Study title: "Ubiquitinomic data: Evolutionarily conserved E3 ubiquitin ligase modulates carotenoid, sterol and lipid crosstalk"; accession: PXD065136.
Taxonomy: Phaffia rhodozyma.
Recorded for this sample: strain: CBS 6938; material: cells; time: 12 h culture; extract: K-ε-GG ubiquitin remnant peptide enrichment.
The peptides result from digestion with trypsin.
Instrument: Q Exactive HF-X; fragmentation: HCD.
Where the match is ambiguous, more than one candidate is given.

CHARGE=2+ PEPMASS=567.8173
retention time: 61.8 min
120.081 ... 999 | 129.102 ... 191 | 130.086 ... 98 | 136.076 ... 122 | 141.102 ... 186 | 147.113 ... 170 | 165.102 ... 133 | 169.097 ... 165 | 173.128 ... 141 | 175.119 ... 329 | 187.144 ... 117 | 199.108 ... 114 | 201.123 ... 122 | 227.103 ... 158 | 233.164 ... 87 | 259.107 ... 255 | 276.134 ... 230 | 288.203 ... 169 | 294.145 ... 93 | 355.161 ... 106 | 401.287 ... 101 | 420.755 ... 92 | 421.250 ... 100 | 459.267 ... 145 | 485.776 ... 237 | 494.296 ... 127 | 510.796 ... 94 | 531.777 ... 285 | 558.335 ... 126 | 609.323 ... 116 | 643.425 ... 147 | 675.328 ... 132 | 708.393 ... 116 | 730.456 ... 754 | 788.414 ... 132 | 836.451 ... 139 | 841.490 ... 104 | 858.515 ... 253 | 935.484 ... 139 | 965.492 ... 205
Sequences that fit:
1) (+42.01)-SFQSK(+114.04)ILR (confidence 99%)
Modifications: acetylation on the N-terminus and a diglycine remnant of ubiquitin on K5 | Formula: C50H83N15O15 | Monoisotopic mass: 1133.6193 Da | Explained intensity: 47% | Bonds covered: 6 of 7 | Protein match: 40S ribosomal protein S7 (A0A0F7SW97) | Protein positions: 2-9 | Species: Phaffia rhodozyma | Observed mass: 1133.620 Da | Order not fixed by the main ion series: S1-F2
Annotated peaks: imm F = 120.081, y5 = 730.456, y1 = 175.119, b2-H2O = 259.107, y6 = 858.515, internal FQ = 276.134, y2 = 288.203, y4 = 643.425, y6-NH3 = 841.490, y3 = 401.287, y6-NH3^2 = 421.250, y6-H2O^2 = 420.755
Likely interfering peptide: APEQVDSFLK, 2+, precursor 567.30. Ions: y1 = 147.113, b2 = 169.097, y4 = 494.296, y5 = 609.323, y6 = 708.393, y7 = 836.451, y8 = 965.492